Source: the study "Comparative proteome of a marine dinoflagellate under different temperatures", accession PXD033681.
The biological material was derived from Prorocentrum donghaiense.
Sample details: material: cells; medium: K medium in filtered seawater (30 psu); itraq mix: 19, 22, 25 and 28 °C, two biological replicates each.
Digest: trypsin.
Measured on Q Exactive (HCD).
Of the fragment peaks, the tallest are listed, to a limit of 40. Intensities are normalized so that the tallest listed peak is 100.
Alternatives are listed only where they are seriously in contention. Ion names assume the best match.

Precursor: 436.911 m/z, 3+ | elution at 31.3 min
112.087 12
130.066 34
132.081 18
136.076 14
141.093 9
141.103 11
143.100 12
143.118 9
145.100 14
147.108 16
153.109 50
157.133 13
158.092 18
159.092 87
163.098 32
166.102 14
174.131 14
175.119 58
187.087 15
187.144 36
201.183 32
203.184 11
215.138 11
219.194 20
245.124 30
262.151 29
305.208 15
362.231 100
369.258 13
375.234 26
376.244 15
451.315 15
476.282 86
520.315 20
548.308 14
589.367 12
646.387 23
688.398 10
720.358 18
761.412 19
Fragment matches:
mz,ion
175.119,y1
262.151,y2
375.234,y3
476.282,y4
589.367,y5
646.387,y6
761.412,y7
362.231,b1
548.308,b2
720.358,b4
158.092,y1-17
245.124,y2-17
520.315,a2
187.144,internal IT-28
215.138,internal IT
112.087,imm. R-17
159.092,imm. W
Top hit: [+304.2054]-GWN[+0.9840]GITISR
Probability: 99%
Mods: an iTRAQ 8-plex tag on the N-terminus and deamidation on N3; Calculated monoisotopic mass: 1307.7141 Da; Explained intensity: 59%; Bond coverage: 8 of 8; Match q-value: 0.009; Protein match: Uncharacterized protein (PCOR1329_LOCUS39480, A0ABN9TJC8); Residues: 106-114